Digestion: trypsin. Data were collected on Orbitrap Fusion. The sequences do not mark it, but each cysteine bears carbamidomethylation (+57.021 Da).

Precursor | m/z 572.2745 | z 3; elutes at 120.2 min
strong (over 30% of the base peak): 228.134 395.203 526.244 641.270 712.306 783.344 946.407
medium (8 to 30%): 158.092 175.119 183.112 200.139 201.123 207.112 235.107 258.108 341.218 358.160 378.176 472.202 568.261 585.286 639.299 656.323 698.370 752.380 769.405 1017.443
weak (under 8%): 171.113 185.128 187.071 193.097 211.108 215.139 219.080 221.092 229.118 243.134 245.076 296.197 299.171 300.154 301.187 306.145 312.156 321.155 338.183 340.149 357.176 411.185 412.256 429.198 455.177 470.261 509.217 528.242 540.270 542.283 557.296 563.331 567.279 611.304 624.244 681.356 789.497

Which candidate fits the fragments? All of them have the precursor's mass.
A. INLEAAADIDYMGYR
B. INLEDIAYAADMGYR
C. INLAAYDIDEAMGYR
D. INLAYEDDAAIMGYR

Candidate B. The b and y ions that match come to 7 for A, 15 for B, 7 for C and 7 for D.

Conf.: confident
Identified fragments: y1-17 158.092 | y1 175.119 | int IA 185.128 | int AD 187.071 | int GY-28 193.097 | a2 200.139 | int DI-28 201.123 | int AY-28 207.112 | b2-17 211.108 | int LE-28 215.139 | int GY 221.092 | b2 228.134 | int DI 229.118 | int AY 235.107 | int LE 243.134 | int ED 245.076 | int AAD 258.108 | int DIA 300.154 | int AYA 306.145 | y2-17 321.155 | y2 338.183 | int LED-18 340.149 | b3 341.218 | int NLE 357.176 | int LED 358.160 | y3-17 378.176 | y3 395.203 | int EDIA 429.198 | b4 470.261 | int NLED 472.202 | y4 526.244 | a5 557.296 | b5-18 567.279 | b5-17 568.261 | b5 585.286 | y5-17 624.244 | y5 641.270 | b6 698.370 | y6 712.306 | b7-17 752.380 | b7 769.405 | y7 783.344 | y8 946.407 | y9 1017.443